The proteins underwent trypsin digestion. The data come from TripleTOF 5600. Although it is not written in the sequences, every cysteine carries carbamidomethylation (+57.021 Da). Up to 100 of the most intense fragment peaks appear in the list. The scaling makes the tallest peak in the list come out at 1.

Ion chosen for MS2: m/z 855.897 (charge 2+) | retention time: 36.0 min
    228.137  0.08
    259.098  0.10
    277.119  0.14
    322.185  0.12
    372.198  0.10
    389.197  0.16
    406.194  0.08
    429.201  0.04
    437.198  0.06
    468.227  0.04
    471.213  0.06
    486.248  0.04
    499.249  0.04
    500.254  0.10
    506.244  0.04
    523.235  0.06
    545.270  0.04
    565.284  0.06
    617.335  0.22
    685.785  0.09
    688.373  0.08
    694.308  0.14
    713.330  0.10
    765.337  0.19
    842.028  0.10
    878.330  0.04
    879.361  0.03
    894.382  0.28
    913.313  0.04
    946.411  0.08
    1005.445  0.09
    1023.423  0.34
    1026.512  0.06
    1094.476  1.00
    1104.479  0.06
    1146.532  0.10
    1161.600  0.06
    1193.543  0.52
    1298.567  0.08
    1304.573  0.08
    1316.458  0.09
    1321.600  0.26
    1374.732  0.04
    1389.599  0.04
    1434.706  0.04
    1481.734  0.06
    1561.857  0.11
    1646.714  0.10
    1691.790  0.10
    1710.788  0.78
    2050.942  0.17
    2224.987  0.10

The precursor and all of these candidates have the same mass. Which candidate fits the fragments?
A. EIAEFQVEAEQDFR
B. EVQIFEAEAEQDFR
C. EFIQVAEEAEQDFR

Candidate C. Matches (b and y ions) = 8 for A, 10 for B and 16 for C.

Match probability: 99%
Interpreted peaks:
internal QV 228.137
b2-H2O 259.098
b2 277.119
y2 322.185
b3-H2O 372.198
internal VAEE 429.201
y3 437.198
b4-H2O 500.254
y4 565.284
b5 617.335
b6 688.373
y5 694.308
y6 765.337
y7 894.382
y8-H2O 1005.445
y8 1023.423
y9 1094.476
b10 1146.532
y10 1193.543
y11-NH3 1304.573
y11 1321.600
b12 1389.599
y12 1434.706
parent 1710.788